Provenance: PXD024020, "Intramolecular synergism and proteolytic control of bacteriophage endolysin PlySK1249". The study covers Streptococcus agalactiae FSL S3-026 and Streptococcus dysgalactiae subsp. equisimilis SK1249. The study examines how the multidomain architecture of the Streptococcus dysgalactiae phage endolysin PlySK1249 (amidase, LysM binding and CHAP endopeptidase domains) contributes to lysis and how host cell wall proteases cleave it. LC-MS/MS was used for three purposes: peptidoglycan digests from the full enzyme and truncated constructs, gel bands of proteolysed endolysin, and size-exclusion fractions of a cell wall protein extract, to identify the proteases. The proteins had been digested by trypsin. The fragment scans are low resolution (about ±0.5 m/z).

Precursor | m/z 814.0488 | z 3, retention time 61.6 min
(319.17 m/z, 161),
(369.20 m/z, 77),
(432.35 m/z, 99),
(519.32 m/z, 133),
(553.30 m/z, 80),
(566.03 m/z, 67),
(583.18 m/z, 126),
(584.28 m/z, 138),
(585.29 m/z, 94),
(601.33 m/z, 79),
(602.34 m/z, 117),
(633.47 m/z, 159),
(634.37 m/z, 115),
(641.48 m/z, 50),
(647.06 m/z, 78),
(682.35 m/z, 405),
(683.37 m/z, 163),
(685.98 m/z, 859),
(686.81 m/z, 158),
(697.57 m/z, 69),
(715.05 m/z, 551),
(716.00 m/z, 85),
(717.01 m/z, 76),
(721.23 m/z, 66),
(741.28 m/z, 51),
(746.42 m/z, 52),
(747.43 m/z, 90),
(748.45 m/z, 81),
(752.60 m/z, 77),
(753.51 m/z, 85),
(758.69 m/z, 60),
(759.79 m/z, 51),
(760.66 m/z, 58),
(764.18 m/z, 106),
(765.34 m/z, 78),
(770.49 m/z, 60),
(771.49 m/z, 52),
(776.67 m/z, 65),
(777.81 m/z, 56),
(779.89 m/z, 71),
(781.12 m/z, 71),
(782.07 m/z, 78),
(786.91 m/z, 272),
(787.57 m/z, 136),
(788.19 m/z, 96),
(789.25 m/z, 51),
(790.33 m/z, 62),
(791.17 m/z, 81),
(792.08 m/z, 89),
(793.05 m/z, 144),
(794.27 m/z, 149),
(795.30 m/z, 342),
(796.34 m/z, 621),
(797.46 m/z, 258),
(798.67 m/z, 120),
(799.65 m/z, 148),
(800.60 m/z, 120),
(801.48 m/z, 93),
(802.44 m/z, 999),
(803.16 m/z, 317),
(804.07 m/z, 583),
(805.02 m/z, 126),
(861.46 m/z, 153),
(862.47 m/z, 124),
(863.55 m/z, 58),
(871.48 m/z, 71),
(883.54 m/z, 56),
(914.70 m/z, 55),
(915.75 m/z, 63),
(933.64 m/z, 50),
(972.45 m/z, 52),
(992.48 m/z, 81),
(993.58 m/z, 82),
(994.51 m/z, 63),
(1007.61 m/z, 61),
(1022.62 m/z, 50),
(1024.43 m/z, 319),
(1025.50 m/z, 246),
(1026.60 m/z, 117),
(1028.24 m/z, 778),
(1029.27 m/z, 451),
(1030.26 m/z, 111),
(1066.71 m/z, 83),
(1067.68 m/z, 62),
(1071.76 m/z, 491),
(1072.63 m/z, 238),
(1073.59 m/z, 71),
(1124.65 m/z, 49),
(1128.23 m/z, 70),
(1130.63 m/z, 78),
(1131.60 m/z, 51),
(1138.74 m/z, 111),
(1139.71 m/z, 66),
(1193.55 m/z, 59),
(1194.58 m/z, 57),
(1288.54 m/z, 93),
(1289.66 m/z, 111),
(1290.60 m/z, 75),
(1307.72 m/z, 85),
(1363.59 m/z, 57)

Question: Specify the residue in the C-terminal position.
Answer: Lysine, symbol K.

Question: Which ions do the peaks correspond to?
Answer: b4-NH3 = 369.20; y10 2+ = 566.03; a6 = 584.28; y5 = 641.48; y17 3+ = 685.98; y18 3+ = 715.05; b7-H2O = 741.28; y6 = 770.49; y7 = 871.48; y8 = 972.45; b18 2+ = 1022.62; y17 2+ = 1028.24; y18 2+ = 1071.76; y19 2+ = 1128.23; y10 = 1130.63; y10 isotope = 1131.60; b20-H2O 2+ = 1138.74

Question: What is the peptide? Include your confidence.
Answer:
#1 QGISPEM(+15.99)YFQLTGTTEEDLHK (0.99)

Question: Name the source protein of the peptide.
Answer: Trigger factor (tig, Q8E7Q0, Streptococcus agalactiae), residues 328 to 348.

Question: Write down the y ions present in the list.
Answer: y5, y6, y7, y8, y10, y17, y18 and y19.

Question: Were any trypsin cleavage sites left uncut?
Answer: Zero missed sites.

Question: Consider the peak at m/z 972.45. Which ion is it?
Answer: m/z: 972.45 | Ion: y8 | Description: the last 8 residues (TTEEDLHK), charge 1+